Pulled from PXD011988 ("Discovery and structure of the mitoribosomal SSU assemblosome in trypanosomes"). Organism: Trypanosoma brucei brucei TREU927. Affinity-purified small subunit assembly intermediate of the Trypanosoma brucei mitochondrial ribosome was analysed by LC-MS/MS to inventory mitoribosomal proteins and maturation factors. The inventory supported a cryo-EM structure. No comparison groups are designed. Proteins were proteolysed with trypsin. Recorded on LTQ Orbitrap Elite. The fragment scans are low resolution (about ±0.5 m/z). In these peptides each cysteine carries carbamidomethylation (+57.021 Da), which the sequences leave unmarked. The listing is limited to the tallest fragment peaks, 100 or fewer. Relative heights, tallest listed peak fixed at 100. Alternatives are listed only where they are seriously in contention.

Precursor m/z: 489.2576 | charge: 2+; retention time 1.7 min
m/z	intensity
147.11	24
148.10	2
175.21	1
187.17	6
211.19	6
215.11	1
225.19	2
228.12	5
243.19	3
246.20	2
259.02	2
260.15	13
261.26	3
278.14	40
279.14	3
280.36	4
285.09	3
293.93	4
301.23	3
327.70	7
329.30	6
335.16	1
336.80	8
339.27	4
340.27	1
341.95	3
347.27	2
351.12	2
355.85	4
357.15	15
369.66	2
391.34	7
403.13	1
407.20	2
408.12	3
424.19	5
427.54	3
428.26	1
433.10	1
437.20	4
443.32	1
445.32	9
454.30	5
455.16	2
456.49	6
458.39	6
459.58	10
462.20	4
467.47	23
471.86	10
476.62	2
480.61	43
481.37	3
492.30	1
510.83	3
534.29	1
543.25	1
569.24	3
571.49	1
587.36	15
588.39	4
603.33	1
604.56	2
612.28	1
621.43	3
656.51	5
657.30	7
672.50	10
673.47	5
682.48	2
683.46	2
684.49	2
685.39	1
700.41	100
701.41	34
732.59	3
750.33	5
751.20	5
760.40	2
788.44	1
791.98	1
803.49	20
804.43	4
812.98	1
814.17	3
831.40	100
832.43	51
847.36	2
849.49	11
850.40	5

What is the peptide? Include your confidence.
AREETLMK 99%

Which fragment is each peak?
147.11 y1, 211.19 b2-NH3, 228.12 b2, 260.15 y2-H2O, 278.14 y2, 339.27 b3-H2O, 357.15 b3, 391.34 y3, 480.61 precursor-H2O(2+), 569.24 b5-H2O, 587.36 b5, 588.39 b5 iso1, 700.41 b6, 701.41 b6 iso1, 750.33 y6, 803.49 a7, 831.40 b7, 832.43 b7 iso1

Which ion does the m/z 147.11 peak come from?
Ion: y1. m/z: 147.11. Corresponds to the last residue (K), charge 1+.